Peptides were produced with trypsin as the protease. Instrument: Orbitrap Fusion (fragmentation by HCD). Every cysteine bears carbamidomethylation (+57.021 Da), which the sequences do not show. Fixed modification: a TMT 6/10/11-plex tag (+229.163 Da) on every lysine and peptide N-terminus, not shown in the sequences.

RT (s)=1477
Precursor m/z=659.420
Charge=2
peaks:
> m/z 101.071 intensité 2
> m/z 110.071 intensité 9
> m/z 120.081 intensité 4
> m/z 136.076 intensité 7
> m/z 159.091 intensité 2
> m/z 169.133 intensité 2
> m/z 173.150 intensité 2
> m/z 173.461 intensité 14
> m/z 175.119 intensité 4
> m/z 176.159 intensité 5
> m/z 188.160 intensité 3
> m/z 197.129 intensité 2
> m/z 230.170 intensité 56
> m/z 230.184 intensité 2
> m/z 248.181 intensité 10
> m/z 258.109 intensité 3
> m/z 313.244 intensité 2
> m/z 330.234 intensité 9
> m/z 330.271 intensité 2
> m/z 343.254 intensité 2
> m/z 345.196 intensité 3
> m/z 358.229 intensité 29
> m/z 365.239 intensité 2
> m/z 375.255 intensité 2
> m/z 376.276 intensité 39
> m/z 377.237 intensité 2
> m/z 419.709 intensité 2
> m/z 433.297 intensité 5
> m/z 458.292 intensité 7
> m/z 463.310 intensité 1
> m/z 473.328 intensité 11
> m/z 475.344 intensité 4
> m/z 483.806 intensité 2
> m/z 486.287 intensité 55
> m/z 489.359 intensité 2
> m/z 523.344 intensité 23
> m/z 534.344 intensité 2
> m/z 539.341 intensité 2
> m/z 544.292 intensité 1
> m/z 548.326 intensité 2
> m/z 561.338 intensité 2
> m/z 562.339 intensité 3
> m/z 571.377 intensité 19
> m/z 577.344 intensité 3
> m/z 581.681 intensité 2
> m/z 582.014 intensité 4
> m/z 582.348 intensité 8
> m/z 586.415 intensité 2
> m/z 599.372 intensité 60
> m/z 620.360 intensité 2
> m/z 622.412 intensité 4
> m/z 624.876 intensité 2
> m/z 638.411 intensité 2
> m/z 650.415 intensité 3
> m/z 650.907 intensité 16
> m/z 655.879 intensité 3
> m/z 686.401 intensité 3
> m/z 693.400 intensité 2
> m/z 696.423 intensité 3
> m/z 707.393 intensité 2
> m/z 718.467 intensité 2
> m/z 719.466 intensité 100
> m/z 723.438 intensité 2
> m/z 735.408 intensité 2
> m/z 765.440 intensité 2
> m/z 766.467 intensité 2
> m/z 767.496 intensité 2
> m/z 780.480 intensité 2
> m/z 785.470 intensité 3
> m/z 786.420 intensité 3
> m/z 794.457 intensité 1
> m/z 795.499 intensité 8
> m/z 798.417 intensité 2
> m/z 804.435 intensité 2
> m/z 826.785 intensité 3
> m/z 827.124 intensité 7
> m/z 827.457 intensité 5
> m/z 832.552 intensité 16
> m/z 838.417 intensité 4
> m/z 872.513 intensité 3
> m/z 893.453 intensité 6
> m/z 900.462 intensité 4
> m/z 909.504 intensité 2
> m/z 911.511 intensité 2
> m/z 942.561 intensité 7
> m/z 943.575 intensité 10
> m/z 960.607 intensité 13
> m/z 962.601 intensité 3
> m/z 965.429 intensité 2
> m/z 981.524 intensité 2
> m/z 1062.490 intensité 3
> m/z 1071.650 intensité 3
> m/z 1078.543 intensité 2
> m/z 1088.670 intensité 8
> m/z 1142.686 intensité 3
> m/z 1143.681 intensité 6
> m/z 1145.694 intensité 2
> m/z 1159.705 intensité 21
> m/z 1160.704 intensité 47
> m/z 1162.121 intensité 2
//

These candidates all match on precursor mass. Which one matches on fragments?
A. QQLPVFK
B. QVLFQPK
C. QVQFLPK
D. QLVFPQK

Chosen: A (QQLPVFK).

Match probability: 0.95
Peak assignments: 376.276 is y1 | 523.344 is y2 | 622.412 is y3 | 719.466 is y4 | 832.552 is y5 | 960.607 is y6 | 358.229 is b1 | 486.287 is b2 | 599.372 is b3 | 696.423 is b4 | 795.499 is b5 | 942.561 is b6 | 943.575 is y6-17 | 582.348 is b3-17 | 330.234 is a1 | 458.292 is a2 | 571.377 is a3 | 767.496 is a5 | 650.415 is precursor-18^2 | 650.907 is precursor-17^2 | 169.133 is int PV-28 | 197.129 is int PV | 101.071 is Imm-Q | 120.081 is Imm-F | 230.170 is cleaved tag